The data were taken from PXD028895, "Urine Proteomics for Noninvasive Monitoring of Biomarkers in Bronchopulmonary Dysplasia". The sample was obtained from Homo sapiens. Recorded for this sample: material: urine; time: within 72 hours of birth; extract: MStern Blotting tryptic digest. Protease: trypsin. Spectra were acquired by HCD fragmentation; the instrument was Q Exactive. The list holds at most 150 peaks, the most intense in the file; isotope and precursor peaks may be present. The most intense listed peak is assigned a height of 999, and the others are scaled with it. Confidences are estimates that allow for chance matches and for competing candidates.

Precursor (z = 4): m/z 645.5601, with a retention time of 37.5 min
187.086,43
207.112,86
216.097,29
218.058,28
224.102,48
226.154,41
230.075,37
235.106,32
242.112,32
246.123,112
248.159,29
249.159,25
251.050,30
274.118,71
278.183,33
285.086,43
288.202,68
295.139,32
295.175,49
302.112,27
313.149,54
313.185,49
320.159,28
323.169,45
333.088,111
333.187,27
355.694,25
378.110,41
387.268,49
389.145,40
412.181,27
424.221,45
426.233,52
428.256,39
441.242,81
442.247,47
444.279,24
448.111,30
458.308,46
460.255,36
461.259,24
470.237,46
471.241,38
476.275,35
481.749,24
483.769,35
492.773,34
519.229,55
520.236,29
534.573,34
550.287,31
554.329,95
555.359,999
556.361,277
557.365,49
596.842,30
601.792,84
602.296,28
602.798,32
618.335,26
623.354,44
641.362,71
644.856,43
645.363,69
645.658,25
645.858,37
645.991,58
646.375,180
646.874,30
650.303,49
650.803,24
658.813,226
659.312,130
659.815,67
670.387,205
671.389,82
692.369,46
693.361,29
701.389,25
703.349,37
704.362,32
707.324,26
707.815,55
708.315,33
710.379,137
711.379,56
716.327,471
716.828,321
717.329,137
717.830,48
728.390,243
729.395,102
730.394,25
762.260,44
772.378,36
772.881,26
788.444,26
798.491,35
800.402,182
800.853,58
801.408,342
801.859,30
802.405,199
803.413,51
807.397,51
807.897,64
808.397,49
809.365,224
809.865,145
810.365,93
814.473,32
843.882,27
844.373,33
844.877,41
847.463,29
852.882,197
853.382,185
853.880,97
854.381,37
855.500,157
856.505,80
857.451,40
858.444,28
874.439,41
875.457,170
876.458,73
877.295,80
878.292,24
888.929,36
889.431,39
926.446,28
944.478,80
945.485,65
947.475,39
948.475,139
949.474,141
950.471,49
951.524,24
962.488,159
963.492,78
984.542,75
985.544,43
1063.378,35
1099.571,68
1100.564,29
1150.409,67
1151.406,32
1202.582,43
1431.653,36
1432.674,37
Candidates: {"KPSQLSSFSWDNCDEGKDPAVIR": "almost certain"}
Precursor error: -0.4 ppm; Matched intensity: 69%; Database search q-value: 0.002; Measured neutral mass: 2578.211 Da; Order not shown by the fragments: K1-P2, G16-K17, I22-R23
Peak identities:
internal-SF-28: 207.112
internal-SQ: 216.097
internal-NC: 218.058
b2: 226.154
internal-DN: 230.075
internal-SF: 235.106
internal-SW-28: 246.123
internal-SW: 274.118
y5^2: 278.183
y2: 288.202
internal-PSQ-18: 295.139
b3-18: 295.175
internal-WD: 302.112
internal-PSQ: 313.149
b3: 313.185
b7-18^2: 355.694
y3: 387.268
internal-SWD: 389.145
b4-17: 424.221
internal-PSQL: 426.233
y8^2: 428.256
b4: 441.242
b4 isotope: 442.247
internal-DNCD: 448.111
y4: 458.308
b9^2: 481.749
y9-18^2: 483.769
y9^2: 492.773
y10^2: 550.287
b5: 554.329
y5: 555.359
y5 isotope: 556.361
y5 2nd isotope: 557.365
y11^2: 601.792
y11^2 isotope: 602.296
y11^2 2nd isotope: 602.798
b6-18: 623.354
b6: 641.362
y12-17^2: 650.303
y12-17^2 isotope: 650.803
y12^2: 658.813
y12^2 isotope: 659.312
y12^2 2nd isotope: 659.815
y6: 670.387
y6 isotope: 671.389
y13-18^2: 707.324
y13-17^2: 707.815
y13-17^2 isotope: 708.315
b7-18: 710.379
b7-18 isotope: 711.379
y13^2: 716.327
y13^2 isotope: 716.828
y13^2 2nd isotope: 717.329
y13^2 3rd isotope: 717.830
b7: 728.390
b7 isotope: 729.395
b7 2nd isotope: 730.394
y14-17^2: 800.853
y14^2: 809.365
y14^2 isotope: 809.865
y14^2 2nd isotope: 810.365
y15-18^2: 843.882
y15-17^2: 844.373
y15-17^2 isotope: 844.877
a8: 847.463
y15^2: 852.882
y15^2 isotope: 853.382
y15^2 2nd isotope: 853.880
y15^2 3rd isotope: 854.381
y8: 855.500
y8 isotope: 856.505
b8-18: 857.451
b8: 875.457
b8 isotope: 876.458
b9-18: 944.478
b9-18 isotope: 945.485
b9: 962.488
b9 isotope: 963.492
y9: 984.542
y9 isotope: 985.544
y10: 1099.571
y10 isotope: 1100.564
y11: 1202.582
y13: 1431.653